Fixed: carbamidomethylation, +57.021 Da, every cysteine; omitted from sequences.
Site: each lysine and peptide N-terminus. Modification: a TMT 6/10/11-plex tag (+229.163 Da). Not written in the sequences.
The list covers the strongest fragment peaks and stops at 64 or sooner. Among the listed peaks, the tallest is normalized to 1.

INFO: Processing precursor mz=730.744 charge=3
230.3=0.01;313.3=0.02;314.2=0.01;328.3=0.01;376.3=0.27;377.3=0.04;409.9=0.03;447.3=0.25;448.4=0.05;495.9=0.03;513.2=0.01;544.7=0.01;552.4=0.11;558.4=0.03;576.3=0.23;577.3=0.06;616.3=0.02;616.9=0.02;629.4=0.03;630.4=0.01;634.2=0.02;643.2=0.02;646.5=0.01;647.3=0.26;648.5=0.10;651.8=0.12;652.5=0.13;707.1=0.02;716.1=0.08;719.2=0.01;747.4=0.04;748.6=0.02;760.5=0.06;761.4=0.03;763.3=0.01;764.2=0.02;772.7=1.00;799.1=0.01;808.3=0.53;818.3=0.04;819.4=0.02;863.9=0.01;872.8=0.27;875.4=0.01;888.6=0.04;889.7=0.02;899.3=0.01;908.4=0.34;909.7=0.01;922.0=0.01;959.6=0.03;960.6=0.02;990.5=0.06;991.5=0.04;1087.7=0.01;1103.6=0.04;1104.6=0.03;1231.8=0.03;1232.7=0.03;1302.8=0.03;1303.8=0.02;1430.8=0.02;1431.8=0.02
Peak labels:
ion	m/z
y1	376.3
y1 isotope	377.3
y2	447.3
b8 2+	495.9
b9 2+	552.4
y3-H2O	558.4
y3	576.3
y3 isotope	577.3
y4-H2O	629.4
y4-H2O isotope	630.4
b4	634.2
y4	647.3
y4 isotope	648.5
b11 2+	651.8
b12 2+	716.1
b5	747.4
b5 isotope	748.6
y5	760.5
y5 isotope	761.4
b13 2+	772.7
b14 2+	808.3
b6	818.3
b6 isotope	819.4
b15 2+	872.8
y6	888.6
y6 isotope	889.7
b16 2+	908.4
y7	959.6
y7 isotope	960.6
b8	990.5
b8 isotope	991.5
b9	1103.6
b9 isotope	1104.6
b10	1231.8
b10 isotope	1232.7
b11	1302.8
b11 isotope	1303.8
b12	1430.8
b12 isotope	1431.8
Proposed sequence: AFADLAGDLQAQLAEAK
Estimated probability: 99%
Chemical formula: C92[13C]8H162N22[15N]2O30
Bonds covered: 12 of 16
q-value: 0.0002
Source protein: Alpha-actinin A (PAPYR_10900, A0ABQ8U4V7)
Observed mass: 2189.210 Da

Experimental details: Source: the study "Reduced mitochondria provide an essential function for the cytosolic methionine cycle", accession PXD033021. organism=Paratrimastix pyriformis. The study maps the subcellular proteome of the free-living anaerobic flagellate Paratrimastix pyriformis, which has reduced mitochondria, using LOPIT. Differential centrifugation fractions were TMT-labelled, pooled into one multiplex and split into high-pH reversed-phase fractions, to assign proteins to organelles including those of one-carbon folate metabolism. Sample details: material: cells; tmt channels: differential centrifugation subcellular fractions (LOPIT). Digestion was done with trypsin. MS/MS on Orbitrap Fusion, fragmentation by CID. Fragment m/z values are accurate only to about 0.5.